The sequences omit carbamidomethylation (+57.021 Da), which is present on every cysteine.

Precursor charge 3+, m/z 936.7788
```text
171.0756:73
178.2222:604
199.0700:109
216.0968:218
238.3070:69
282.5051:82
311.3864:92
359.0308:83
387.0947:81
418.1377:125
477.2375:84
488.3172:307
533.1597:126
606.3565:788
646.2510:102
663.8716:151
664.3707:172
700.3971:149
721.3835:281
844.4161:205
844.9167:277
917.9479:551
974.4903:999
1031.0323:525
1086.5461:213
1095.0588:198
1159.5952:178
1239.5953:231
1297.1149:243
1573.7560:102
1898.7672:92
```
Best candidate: NTDCEQILFMDDDIRIEPDSILR
Reliability: near certain, 99%
Modifications: only the fixed ones
Mass error: +1.4 ppm
Backbone bonds with an ion: 13 of 22
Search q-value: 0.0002
Source protein: Galactofuranosyltransferase GlfT2 (glfT2, A0R628)
Protein positions: 257-279
Precursor neutral mass: 2807.315 Da
Fragment assignments: b2-NH3 199.0700, b2 216.0968, int CEQ 418.1377, y4 488.3172, int DCEQ 533.1597, y10 2+ 606.3565, y11 2+ 663.8716, y11 2+ isotope 664.3707, y6 700.3971, y12 2+ 721.3835, y14 2+ 844.4161, y14 2+ isotope 844.9167, y15 2+ 917.9479, y16 2+ 974.4903, y17 2+ 1031.0323, y18-NH3 2+ 1086.5461, y18 2+ 1095.0588, y19 2+ 1159.5952, y20 2+ 1239.5953, y21 2+ 1297.1149

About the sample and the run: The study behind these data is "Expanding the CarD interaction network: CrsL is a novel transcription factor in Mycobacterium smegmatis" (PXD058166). The sample originates from Mycolicibacterium smegmatis. The sample: material: cells; genotype: wild type (untagged); time: stationary phase (24 h); medium: Middlebrook 7H9 with 0.2% glycerol and 0.05% Tween 80; extract: anti-FLAG immunoprecipitation eluate. Protein digestion was performed with trypsin. Mass spectrometer: Orbitrap Fusion Lumos. Fragmentation method: HCD.